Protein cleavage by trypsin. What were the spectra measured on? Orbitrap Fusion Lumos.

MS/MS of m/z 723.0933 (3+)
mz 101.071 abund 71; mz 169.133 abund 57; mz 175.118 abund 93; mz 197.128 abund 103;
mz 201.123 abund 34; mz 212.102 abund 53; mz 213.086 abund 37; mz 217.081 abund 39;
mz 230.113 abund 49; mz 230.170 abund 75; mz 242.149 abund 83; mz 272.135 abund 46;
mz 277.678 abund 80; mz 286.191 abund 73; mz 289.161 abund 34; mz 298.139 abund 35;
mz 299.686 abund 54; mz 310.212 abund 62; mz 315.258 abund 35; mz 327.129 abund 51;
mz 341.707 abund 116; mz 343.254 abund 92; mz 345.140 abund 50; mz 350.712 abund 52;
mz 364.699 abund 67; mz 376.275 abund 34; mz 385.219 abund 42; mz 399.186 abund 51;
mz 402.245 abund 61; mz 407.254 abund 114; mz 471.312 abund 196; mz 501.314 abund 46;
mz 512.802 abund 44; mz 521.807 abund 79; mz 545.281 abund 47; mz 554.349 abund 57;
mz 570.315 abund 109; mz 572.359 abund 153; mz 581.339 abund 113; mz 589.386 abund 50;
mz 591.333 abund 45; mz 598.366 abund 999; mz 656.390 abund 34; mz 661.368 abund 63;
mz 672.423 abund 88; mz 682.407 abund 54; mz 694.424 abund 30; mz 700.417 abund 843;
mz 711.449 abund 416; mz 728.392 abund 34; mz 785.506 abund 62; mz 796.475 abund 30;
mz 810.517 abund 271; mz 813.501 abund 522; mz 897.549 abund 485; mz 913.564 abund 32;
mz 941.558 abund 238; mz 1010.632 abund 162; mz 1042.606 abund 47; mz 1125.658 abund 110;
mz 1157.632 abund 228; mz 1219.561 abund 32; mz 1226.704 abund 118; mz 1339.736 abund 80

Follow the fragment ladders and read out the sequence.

Precursor neutral mass is 2166.258 Da (m/z 723.0933, charge state 3+).

y series, read from the C-terminus, starting from water plus a proton (19.018):
y1 175.118: +156.100 = R
y2 289.161: +114.043 = N
y3 402.245: +113.084 = L/I
y4 501.314: +99.069 = V
y5 598.366: +97.052 = P
y6 711.449: +113.083 = L/I
y7 810.517: +99.068 = V
y8 897.549: +87.032 = S
y9 1010.632: +113.083 = L/I
y10 1125.658: +115.026 = D
y11 1226.704: +101.046 = T
Between the last y ion and the whole peptide (MH+): 940.56 = residues left unassigned

Reading from the N-terminal end, the b series starts at a proton (1.007):
b1 343.254: +342.247 = L/I with the terminal +229.16
b2 471.312: +128.058 = Q
b3 572.359: +101.047 = T
b4 700.417: +128.058 = Q
b5 813.501: +113.084 = L/I
b6 941.558: +128.057 = Q
b7 1042.606: +101.048 = T
b8 1157.632: +115.026 = D

The peptide (+229.16)-IQTQLQTDLSVIPVINR is the match, with a theoretical mass of 2166.258 Da. Caveat: nothing in these steps tells L from I.

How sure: 0.99
Explained peaks:
  101.071 imm(Q)
  169.133 PV-CO internal
  175.118 y1
  197.128 PV internal
  201.123 LS internal
  212.102 QT-H2O internal
  217.081 TD internal
  230.113 QT internal
  230.170 cleaved tag
  242.149 QL internal
  272.135 y2-NH3
  289.161 y2
  299.686 y5++
  310.212 VIP internal
  315.258 a1
  327.129 QTD-H2O internal
  343.254 b1
  345.140 QTD internal
  385.219 y3-NH3
  402.245 y3
  471.312 b2
  501.314 y4
  554.349 b3-H2O
  572.359 b3
  581.339 y5-NH3
  598.366 y5
  672.423 a4
  682.407 b4-H2O
  694.424 y6-NH3
  700.417 b4
  711.449 y6
  785.506 a5
  796.475 b5-NH3
  810.517 y7
  813.501 b5
  897.549 y8
  913.564 a6
  941.558 b6
  1010.632 y9
  1042.606 b7
  1125.658 y10
  1157.632 b8
  1226.704 y11
  1339.736 b10-H2O